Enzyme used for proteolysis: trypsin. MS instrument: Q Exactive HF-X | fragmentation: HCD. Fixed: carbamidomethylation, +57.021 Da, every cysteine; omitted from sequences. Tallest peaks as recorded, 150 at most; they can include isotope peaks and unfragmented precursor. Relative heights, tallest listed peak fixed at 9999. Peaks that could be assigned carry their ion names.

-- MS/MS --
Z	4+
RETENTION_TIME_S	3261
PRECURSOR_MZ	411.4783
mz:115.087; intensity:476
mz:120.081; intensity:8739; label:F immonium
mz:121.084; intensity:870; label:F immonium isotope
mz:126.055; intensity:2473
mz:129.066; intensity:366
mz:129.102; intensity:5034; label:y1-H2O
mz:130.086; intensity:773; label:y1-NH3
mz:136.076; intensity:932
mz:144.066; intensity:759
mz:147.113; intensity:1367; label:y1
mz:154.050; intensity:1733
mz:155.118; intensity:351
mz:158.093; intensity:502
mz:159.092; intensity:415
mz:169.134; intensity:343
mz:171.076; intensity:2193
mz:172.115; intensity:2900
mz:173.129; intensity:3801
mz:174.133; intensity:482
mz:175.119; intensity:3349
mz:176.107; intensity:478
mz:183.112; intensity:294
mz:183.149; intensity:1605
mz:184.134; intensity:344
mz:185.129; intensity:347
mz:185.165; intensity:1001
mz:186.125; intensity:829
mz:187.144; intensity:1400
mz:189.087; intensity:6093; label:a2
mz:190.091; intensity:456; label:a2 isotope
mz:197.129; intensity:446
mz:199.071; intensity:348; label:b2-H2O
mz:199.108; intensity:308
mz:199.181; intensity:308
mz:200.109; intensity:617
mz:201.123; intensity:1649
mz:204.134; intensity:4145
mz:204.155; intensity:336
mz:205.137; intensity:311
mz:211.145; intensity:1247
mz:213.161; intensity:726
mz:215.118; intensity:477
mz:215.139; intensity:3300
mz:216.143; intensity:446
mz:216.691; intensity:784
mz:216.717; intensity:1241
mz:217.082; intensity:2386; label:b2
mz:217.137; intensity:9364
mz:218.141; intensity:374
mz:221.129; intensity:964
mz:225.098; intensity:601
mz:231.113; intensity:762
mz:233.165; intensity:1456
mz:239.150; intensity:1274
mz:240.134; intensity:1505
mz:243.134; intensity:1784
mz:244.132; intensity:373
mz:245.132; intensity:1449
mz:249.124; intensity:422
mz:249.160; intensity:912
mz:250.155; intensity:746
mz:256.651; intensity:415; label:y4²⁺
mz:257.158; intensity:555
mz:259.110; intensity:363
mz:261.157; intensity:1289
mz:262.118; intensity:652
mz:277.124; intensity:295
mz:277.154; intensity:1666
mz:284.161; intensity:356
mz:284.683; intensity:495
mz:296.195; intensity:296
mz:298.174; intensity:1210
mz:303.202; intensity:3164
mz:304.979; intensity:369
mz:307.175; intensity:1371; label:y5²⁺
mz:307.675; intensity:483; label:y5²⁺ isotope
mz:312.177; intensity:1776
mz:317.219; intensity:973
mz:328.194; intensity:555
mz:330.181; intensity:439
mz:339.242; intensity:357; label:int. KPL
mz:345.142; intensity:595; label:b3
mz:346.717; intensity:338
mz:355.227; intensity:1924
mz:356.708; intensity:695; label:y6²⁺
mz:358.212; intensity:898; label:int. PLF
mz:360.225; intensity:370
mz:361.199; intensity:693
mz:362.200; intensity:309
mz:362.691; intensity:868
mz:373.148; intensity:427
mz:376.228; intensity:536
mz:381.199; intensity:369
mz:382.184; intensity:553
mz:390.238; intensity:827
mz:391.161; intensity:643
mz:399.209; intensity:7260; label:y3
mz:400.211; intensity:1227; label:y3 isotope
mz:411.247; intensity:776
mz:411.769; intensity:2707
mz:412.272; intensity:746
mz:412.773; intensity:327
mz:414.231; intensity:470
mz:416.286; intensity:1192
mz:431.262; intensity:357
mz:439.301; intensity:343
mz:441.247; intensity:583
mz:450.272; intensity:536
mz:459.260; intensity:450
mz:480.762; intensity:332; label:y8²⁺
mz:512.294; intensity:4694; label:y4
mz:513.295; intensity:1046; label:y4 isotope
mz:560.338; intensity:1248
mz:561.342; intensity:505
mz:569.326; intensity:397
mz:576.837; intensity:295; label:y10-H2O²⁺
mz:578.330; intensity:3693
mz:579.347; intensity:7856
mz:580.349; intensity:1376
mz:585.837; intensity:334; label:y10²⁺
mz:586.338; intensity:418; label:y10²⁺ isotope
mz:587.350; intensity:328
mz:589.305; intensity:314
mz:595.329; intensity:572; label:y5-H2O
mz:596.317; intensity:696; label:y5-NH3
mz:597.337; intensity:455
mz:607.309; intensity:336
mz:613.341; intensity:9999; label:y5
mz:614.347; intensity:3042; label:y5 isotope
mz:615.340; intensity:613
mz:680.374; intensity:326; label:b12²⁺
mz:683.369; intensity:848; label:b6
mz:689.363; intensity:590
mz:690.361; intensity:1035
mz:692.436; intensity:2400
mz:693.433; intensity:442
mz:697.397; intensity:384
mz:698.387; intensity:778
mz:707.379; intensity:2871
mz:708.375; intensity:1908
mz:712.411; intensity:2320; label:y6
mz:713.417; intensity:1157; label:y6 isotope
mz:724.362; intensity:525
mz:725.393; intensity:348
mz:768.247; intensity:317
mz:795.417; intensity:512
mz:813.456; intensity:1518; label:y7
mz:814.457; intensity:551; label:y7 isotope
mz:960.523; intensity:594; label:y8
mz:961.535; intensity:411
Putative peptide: SEQKPLFTVTLN[Deamidated]HK (90%)
Modified residues: deamidation on N12; Molecular formula: C74H119N19O23; Calculated monoisotopic mass: 1641.8726 Da; Error: +7.0 ppm; Explained intensity: 35%; Backbone bonds with an ion: 11 of 13; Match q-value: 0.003; Neutral mass: 1641.884 Da; Order not shown by the fragments: S1-E2, P5-L6